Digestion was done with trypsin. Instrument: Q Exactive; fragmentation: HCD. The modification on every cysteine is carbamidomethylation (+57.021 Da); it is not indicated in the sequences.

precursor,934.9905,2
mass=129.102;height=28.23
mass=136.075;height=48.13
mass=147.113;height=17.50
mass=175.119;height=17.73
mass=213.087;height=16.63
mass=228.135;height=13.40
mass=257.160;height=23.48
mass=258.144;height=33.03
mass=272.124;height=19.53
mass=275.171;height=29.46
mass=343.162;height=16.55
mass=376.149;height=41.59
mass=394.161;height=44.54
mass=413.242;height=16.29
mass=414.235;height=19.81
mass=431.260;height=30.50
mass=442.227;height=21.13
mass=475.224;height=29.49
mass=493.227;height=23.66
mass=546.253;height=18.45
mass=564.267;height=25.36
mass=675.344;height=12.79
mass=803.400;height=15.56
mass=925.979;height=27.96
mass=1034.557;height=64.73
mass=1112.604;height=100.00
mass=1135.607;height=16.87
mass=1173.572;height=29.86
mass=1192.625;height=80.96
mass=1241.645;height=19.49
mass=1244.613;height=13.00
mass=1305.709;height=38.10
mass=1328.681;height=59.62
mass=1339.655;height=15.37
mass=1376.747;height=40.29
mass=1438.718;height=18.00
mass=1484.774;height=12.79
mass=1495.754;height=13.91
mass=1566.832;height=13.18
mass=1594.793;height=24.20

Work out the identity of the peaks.
- 175.119: y1 +R
- 475.224: y4 +GEN
- 675.344: y6 +TV
- 803.400: y7 +Q
- 1112.604: y10 +PLV
- 1241.645: y11 +E
- 1328.681: y12 +S
- 1484.774: y14 +GV
- 272.124: b3 +VDG
- 442.227: b5 +LG
- 1376.747: b14-H2O
- 414.235: a5
- 925.979: parent-H2O 2+
- 228.135: internal GLG
- 258.144: internal TVG
- 343.162: internal DGLG

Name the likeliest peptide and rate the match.
VDGLGVSEPLVQTVGENR
Estimated probability: 99%

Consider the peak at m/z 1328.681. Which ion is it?
mz=1328.681; ion=y12; description=the last 12 residues (SEPLVQTVGENR), charge 1+

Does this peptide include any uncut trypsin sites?
No, none.